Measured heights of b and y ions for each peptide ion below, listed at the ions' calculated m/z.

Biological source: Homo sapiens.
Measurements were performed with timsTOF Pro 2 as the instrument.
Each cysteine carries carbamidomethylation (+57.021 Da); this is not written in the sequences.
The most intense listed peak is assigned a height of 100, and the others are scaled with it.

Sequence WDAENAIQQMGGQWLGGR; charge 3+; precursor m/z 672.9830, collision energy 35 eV
289.162 | 82 [y3]
373.151 | 45 [b3]
402.246 | 72 [y4]
502.193 | 24 [b4]
588.325 | 81 [y5]
616.236 | 31 [b5]
687.273 | 60 [b6]
716.384 | 22 [y6]
773.405 | 54 [y7]
800.357 | 41 [b7]
830.427 | 100 [y8]
928.416 | 44 [b8]
961.467 | 26 [y9]
1089.526 | 31 [y10]
1217.584 | 50 [y11]

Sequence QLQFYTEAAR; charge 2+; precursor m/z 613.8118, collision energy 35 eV
242.150 | 63 [b2]
370.208 | 90 [b3]
446.236 | 37 [y4]
547.283 | 100 [y5]
710.347 | 86 [y6]
857.415 | 44 [y7]
985.474 | 28 [y8]

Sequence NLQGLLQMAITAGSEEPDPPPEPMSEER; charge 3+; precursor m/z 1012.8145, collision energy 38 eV
304.162 | 22 [y2]
356.193 | 20 [b3]
413.214 | 17 [b4]
433.204 | 45 [y3]
520.236 | 26 [y4]
526.298 | 69 [b5]
536.242 | 53 [y9 2+]
584.769 | 100 [y10 2+]
639.382 | 31 [b6]
651.277 | 14 [y5]
690.809 | 50 [y12 2+]
748.329 | 43 [y6]
755.330 | 33 [y13 2+]
767.441 | 22 [b7]
863.367 | 38 [y15 2+]
891.878 | 36 [y16 2+]
898.482 | 12 [b8]
969.519 | 14 [b9]
974.425 | 22 [y8]
977.920 | 25 [y18 2+]
1034.462 | 38 [y19 2+]
1071.478 | 9 [y9]
1082.603 | 21 [b10]
1168.530 | 12 [y10]
1183.650 | 6 [b11]
1199.531 | 29 [y22 2+]
1254.688 | 22 [b12]
1283.557 | 4 [y11]
1311.709 | 11 [b13]
1380.610 | 24 [y12]
1398.741 | 10 [b14]
1527.784 | 5 [b15]
1656.826 | 24 [b16]

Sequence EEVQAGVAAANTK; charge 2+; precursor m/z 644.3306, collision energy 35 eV
259.092 | 57 [b2]
358.161 | 43 [b3]
362.203 | 24 [y3]
433.241 | 80 [y4]
486.219 | 84 [b4]
504.278 | 48 [y5]
575.315 | 100 [y6]
614.278 | 46 [b6]
674.383 | 47 [y7]
713.346 | 45 [b7]
731.405 | 61 [y8]
802.442 | 44 [y9]
930.500 | 67 [y10]

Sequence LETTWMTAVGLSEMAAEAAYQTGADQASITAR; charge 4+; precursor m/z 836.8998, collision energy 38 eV
243.134 | 71 [b2]
347.204 | 69 [y3]
373.711 | 100 [y7 2+]
445.229 | 48 [b4]
547.320 | 40 [y5]
609.807 | 86 [y12 2+]
618.357 | 52 [y6]
746.416 | 50 [y7]
762.349 | 46 [b6]
762.376 | 68 [y15 2+]
861.442 | 70 [y8]
862.416 | 90 [y17 2+]
932.480 | 40 [y9]
934.434 | 24 [b8]
989.501 | 50 [y10]
1090.524 | 35 [b10]
1090.549 | 63 [y11]
1203.608 | 58 [b11]

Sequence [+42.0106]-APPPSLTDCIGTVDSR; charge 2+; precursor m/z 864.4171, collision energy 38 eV
605.329 | 68 [b6]
706.377 | 100 [b7]
1022.457 | 89 [y9]
1123.505 | 73 [y10]
1151.540 | 64 [b11]

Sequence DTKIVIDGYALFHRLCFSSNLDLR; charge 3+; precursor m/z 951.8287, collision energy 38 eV
737.390 | 74 [b13 2+]
804.421 | 43 [y7]
832.920 | 38 [y13 2+]
842.462 | 53 [b8]
889.462 | 71 [y14 2+]
1111.520 | 100 [y9]
1380.705 | 29 [y11]

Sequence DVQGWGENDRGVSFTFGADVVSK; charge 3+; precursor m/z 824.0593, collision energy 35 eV
343.161 | 60 [b3]
400.183 | 77 [b4]
462.245 | 100 [y9 2+]
675.367 | 20 [y7]
792.904 | 64 [y15 2+]
822.436 | 8 [y8]
824.871 | 62 [b15 2+]
942.958 | 42 [y18 2+]
1064.508 | 47 [y20 2+]
1157.584 | 37 [y11]
1313.587 | 18 [b12]

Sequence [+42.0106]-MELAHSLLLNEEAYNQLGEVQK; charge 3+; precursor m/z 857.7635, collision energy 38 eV
303.101 | 70 [b2]
416.185 | 68 [b3]
503.282 | 44 [y4]
539.780 | 91 [y9 2+]
560.304 | 82 [y5]
582.808 | 71 [b10 2+]
639.820 | 67 [y11 2+]
647.329 | 49 [b11 2+]
673.388 | 45 [y6]
711.313 | 71 [b6]
801.446 | 39 [y7]
824.397 | 19 [b7]
915.489 | 39 [y8]
937.481 | 60 [b8]
949.951 | 63 [b16 2+]
1006.493 | 27 [b17 2+]
1050.565 | 100 [b9]
1078.553 | 9 [y9]
1149.590 | 32 [y10]
1164.608 | 73 [b10]
1278.632 | 26 [y11]
1407.675 | 39 [y12]
1422.693 | 25 [b12]

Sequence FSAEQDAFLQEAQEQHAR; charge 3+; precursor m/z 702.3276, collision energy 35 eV
383.215 | 65 [y3]
420.210 | 100 [y7 2+]
435.187 | 81 [b4]
511.274 | 50 [y4]
563.246 | 32 [b5]
605.302 | 64 [y10 2+]
640.316 | 46 [y5]
678.836 | 59 [y11 2+]
714.355 | 83 [y12 2+]
749.310 | 64 [b7]
768.375 | 61 [y6]
835.898 | 42 [y14 2+]
839.412 | 80 [y7]
900.419 | 56 [y15 2+]
935.938 | 79 [y16 2+]
968.454 | 19 [y8]
1096.513 | 35 [y9]
1356.666 | 24 [y11]

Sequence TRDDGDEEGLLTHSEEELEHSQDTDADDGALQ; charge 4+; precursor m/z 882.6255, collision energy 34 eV
260.160 | 100 [y2]
331.198 | 73 [y3]
388.219 | 51 [y4]
503.246 | 69 [y5]
545.231 | 87 [b5]
618.273 | 65 [y6]
975.365 | 45 [b9]
1113.457 | 86 [y20 2+]
1148.470 | 64 [y11]
1635.669 | 61 [y30 2+]

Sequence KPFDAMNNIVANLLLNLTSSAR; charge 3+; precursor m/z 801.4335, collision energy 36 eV
333.188 | 52 [y3]
420.220 | 73 [y4]
459.711 | 66 [b8 2+]
521.268 | 48 [y5]
559.287 | 32 [b5]
565.787 | 100 [b10 2+]
634.352 | 42 [y6]
658.327 | 58 [b12 2+]
690.328 | 29 [b6]
714.869 | 42 [b13 2+]
748.395 | 39 [y7]
771.411 | 57 [b14 2+]
804.371 | 60 [b7]
861.479 | 66 [y8]
918.414 | 26 [b8]
974.563 | 50 [y9]
1031.498 | 34 [b9]
1087.647 | 48 [y10]
1130.566 | 36 [b10]
1201.603 | 32 [b11]
1201.690 | 40 [y11]
1315.646 | 23 [b12]

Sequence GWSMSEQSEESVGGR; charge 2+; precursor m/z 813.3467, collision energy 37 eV
244.108 | 69 [b2]
289.162 | 43 [y3]
331.140 | 63 [b3]
388.230 | 50 [y4]
462.181 | 30 [b4]
475.262 | 62 [y5]
549.213 | 29 [b5]
604.305 | 26 [y6]
678.255 | 98 [b6]
733.348 | 43 [y7]
806.314 | 41 [b7]
820.380 | 44 [y8]
893.346 | 32 [b8]
948.438 | 100 [y9]
1077.481 | 46 [y10]
1151.431 | 23 [b10]
1164.513 | 6 [y11]
1295.553 | 69 [y12]
1337.531 | 43 [b12]
1382.585 | 35 [y13]